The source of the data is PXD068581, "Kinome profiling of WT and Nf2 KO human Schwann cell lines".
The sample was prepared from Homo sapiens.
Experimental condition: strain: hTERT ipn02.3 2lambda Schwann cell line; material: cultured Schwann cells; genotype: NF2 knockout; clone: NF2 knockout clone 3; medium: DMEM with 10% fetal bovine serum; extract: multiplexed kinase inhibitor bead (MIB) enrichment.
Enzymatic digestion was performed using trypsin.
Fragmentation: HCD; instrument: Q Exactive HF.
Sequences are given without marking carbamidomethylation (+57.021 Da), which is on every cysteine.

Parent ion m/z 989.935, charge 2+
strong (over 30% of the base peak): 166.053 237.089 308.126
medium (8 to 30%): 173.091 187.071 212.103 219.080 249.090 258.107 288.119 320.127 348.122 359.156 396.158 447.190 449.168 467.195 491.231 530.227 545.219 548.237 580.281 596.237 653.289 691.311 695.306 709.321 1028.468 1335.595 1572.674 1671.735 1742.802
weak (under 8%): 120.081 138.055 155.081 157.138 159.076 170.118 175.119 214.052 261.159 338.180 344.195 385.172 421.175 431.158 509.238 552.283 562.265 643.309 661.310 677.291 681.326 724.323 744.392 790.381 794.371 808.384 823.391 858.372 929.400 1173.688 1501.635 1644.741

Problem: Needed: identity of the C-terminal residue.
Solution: M (methionine).

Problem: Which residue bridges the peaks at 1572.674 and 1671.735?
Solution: A difference of 99.061 is observed; it matches valine (V), residue mass 99.068.

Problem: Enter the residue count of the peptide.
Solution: 19 residues long.

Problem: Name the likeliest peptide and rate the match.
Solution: ATGEADVEFVTHEDAVAAM[+15.9949] [0.99]

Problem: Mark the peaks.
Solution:
166.053 → y1
237.089 → y2
308.126 → y3
1335.595 → y12
173.091 → b2
359.156 → b4
545.219 → b6
1501.635 → b14
1572.674 → b15
1671.735 → b16
219.080 → y2-H2O
155.081 → b2-H2O
212.103 → b3-H2O
159.076 → int TG
187.071 → int GE
258.107 → int GEA
288.119 → int TGE
338.180 → int VTH
120.081 → imm(F)

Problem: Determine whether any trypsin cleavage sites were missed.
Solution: Missed sites: 0.

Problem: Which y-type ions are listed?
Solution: y1, y2, y3 and y12.